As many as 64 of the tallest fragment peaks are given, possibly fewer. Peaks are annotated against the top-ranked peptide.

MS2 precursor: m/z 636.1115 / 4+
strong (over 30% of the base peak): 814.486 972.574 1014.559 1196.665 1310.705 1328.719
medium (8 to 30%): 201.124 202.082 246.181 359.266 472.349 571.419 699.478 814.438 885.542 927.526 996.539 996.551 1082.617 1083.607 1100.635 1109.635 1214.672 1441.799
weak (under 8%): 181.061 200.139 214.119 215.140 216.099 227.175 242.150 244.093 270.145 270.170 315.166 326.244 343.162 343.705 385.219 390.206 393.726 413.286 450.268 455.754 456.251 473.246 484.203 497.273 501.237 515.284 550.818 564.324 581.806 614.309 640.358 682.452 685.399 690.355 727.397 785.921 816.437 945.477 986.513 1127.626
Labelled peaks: 246.181 (y2 +VK), 359.266 (y3 +L), 472.349 (y4 +L), 571.419 (y5 +V), 699.478 (y6 +Q), 885.542 (y8 +AD), 972.574 (y9 +S), 1100.635 (y10 +Q), 550.818 (y10 2+), 413.286 (b3 +(cam)-KKV), 685.399 (b6 +GNT), 814.438 (b7 +E), 927.526 (b8 +L), 1014.559 (b9 +S), 564.324 (b10 2+ +I), 1214.672 (b11 +S), 1328.719 (b12 +N), 1441.799 (b13 +L), 682.452 (y6-NH3), 1082.617 (y10-H2O), 1083.607 (y10-NH3), 455.754 (b8-NH3 2+), 996.551 (b9-H2O), 1109.635 (b10-H2O), 1196.665 (b11-H2O), 1310.705 (b12-H2O), 201.124 (int(LS)), 202.082 (int(SN)), 216.099 (int(NT)), 227.175 (int(LL)), 242.150 (int(LQ)), 244.093 (int(DQ)), 315.166 (int(ISN)), 326.244 (int(VLL)), 343.162 (int(DQV))
Proposed sequence: (cam)-KKVGNTELSISNLQSADQVLLVK 0.35 / KK(cam)VGNTELSISNLQSADQVLLVK 0.15 / K(cam)KVGNTELSISNLQSADQVLLVK 0.15
Neutral mass: 2540.417 Da

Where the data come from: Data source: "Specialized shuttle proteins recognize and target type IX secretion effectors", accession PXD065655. The sample originates from Flavobacterium johnsoniae. The sample: strain: CJ1827 (streptomycin-resistant derivative of ATCC 17061); material: cell lysate; medium: Casitone Yeast Extract (CYE); extract: anti-GFP co-immunoprecipitation after DSSO cross-linking. Digestion was done with trypsin. Spectrometer: Q Exactive Plus. These are deconvoluted peaks, so an ion of higher charge, the precursor included, can appear at its 1+ m/z.